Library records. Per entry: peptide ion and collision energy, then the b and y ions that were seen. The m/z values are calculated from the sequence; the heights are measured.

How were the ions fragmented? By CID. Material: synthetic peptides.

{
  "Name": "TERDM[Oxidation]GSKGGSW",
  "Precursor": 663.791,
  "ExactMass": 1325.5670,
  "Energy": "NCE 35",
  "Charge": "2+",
  "peakList": [[387.199, 18, "b3"], [406.172, 18, "y4"], [489.719, 18, "b9²⁺"], [502.226, 100, "b4"], [534.267, 27, "y5"], [548.746, 27, "y10²⁺"], [561.746, 45, "b11²⁺"], [613.267, 18, "y11²⁺"], [649.261, 36, "b5"], [678.321, 18, "y7"], [706.282, 18, "b6"], [793.315, 36, "b7"], [825.356, 55, "y8"], [921.409, 45, "b8"]]
}

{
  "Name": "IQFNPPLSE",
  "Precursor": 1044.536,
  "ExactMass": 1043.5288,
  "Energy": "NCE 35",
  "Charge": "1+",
  "peakList": [[445.229, 4, "y4"], [542.282, 100, "y5"], [600.314, 3, "b5"], [656.325, 15, "y6"], [803.393, 13, "y7"], [810.451, 16, "b7"], [897.483, 21, "b8"]]
}

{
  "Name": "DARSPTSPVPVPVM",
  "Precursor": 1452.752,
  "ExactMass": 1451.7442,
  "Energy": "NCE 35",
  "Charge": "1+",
  "peakList": [[542.301, 2, "y5"], [738.422, 1, "y7"], [911.458, 2, "b9"], [1023.554, 2, "y10"], [1107.579, 3, "b11"], [1110.586, 2, "y11"], [1266.688, 7, "y12"], [1303.700, 5, "b13"], [1337.725, 100, "y13"]]
}

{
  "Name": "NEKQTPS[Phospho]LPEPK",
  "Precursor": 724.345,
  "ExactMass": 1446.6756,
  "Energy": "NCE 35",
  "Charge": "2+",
  "peakList": [[244.093, 27, "b2"], [349.677, 10, "b6²⁺"], [372.188, 4, "b3"], [373.208, 3, "y3"], [375.675, 4, "y6²⁺"], [424.202, 3, "y7²⁺"], [433.176, 6, "b7²⁺"], [470.261, 40, "y4"], [474.726, 12, "y8²⁺"], [489.718, 2, "b8²⁺"], [500.246, 21, "b4"], [538.245, 2, "b9²⁺"], [583.345, 27, "y5"], [601.294, 43, "b5"], [602.802, 69, "y10²⁺"], [651.292, 38, "b11²⁺"], [667.324, 100, "y11²⁺"], [698.347, 7, "b6"], [750.343, 29, "y6"], [847.396, 32, "y7"], [948.444, 15, "y8"], [978.429, 37, "b8"], [1076.502, 3, "y9"], [1204.525, 17, "b10"], [1301.577, 4, "b11"]]
}

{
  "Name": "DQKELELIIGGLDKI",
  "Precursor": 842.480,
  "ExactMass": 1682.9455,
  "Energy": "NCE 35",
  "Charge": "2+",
  "peakList": [[244.093, 3, "b2"], [260.197, 6, "y2"], [372.188, 4, "b3"], [375.224, 6, "y3"], [471.305, 8, "y9²⁺"], [485.266, 3, "b8²⁺"], [488.308, 3, "y4"], [501.230, 17, "b4"], [545.329, 11, "y5"], [598.830, 4, "b11²⁺"], [602.351, 75, "y6"], [614.314, 15, "b5"], [655.372, 1, "b12²⁺"], [712.885, 4, "b13²⁺"], [715.435, 72, "y7"], [720.937, 43, "y13²⁺"], [743.357, 17, "b6"], [776.933, 57, "b14²⁺"], [784.967, 100, "y14²⁺"], [828.519, 36, "y8"], [856.441, 17, "b7"], [941.603, 50, "y9"], [969.525, 47, "b8"], [1070.646, 44, "y10"], [1082.609, 54, "b9"], [1139.631, 10, "b10"], [1183.730, 49, "y11"], [1196.652, 6, "b11"], [1309.736, 14, "b12"], [1312.772, 46, "y12"], [1424.763, 19, "b13"], [1440.867, 8, "y13"]]
}

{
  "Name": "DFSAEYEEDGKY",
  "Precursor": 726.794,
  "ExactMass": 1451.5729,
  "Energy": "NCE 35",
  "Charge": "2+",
  "peakList": [[263.103, 17, "b2"], [310.176, 11, "y2"], [350.135, 15, "b3"], [367.198, 16, "y3"], [370.659, 3, "y6²⁺"], [421.172, 7, "b4"], [452.190, 2, "y7²⁺"], [482.225, 26, "y4"], [516.711, 4, "y8²⁺"], [550.214, 52, "b5"], [552.230, 3, "y9²⁺"], [595.746, 28, "y10²⁺"], [611.267, 43, "y5"], [636.257, 61, "b11²⁺"], [669.280, 19, "y11²⁺"], [713.278, 43, "b6"], [740.310, 39, "y6"], [842.320, 40, "b7"], [903.373, 100, "y7"], [971.363, 35, "b8"], [1032.416, 68, "y8"], [1086.390, 28, "b9"], [1103.453, 36, "y9"], [1143.411, 28, "b10"], [1190.485, 84, "y10"], [1271.506, 94, "b11"]]
}

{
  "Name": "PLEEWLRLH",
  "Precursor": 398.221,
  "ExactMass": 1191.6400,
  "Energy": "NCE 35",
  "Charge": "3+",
  "peakList": [[156.077, 29, "y1"], [211.144, 32, "b2"], [213.135, 7, "y3²⁺"], [269.161, 13, "y2"], [269.677, 7, "y4²⁺"], [340.187, 11, "b3"], [362.716, 39, "y5²⁺"], [425.262, 42, "y3"], [427.238, 17, "y6²⁺"], [462.751, 58, "b7²⁺"], [469.229, 20, "b4"], [491.759, 100, "y7²⁺"], [519.293, 28, "b8²⁺"], [538.346, 24, "y4"], [548.301, 95, "y8²⁺"], [655.309, 4, "b5"], [724.425, 13, "y5"], [853.468, 8, "y6"]]
}